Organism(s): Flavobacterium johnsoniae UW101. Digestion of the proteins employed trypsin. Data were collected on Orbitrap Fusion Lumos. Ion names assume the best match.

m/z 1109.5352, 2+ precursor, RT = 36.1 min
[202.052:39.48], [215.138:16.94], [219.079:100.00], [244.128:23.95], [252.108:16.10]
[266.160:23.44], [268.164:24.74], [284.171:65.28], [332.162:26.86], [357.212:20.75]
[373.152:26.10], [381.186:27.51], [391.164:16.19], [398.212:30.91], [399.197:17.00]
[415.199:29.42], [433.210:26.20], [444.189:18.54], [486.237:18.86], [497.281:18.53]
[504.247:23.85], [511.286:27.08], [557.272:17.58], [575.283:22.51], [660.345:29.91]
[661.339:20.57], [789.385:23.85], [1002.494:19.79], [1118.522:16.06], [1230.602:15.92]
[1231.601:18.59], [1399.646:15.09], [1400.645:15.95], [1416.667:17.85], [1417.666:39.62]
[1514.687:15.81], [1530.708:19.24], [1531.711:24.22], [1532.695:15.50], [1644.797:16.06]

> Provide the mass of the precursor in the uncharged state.
2217.056 Da, i.e. (m/z − 1.00728) × 2.

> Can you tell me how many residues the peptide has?
20 residues in total.

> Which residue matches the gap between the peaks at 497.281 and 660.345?
Measured gap 163.064 versus residue mass 163.063: a match to tyrosine (Y).

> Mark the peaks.
215.138 [IT internal] | 219.079 [b2] | 244.128 [TAA internal] | 252.108 [NH internal] | 266.160 [y2-18] | 268.164 [b3-64] | 284.171 [y2] | 332.162 [b3] | 357.212 [ITAA internal] | 381.186 [y3-17] | 398.212 [y3] | 415.199 [b4-18] | 433.210 [b4] | 486.237 [b5-18] | 497.281 [y4] | 504.247 [b5] | 511.286 [b6-64] | 557.272 [b6-18] | 575.283 [b6] | 660.345 [y5] | 789.385 [y6] | 1002.494 [y8] | 1230.602 [y10] | 1231.601 [y10 isotope] | 1399.646 [y12-17] | 1400.645 [y12-17 isotope] | 1416.667 [y12] | 1530.708 [y13] | 1531.711 [y13 isotope]

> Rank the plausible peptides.
AM[+15.9949]ITAALNGELDNVEYVNHK
Posterior probability: 0.99
Alternative assignments: -

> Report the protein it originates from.
Phosphoenolpyruvate carboxykinase (ATP) (pckA, A5FK68), residues 451 to 470.

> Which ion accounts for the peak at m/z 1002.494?
m/z 1002.494 = y8; the last 8 residues (NVEYVNHK), charge 1+.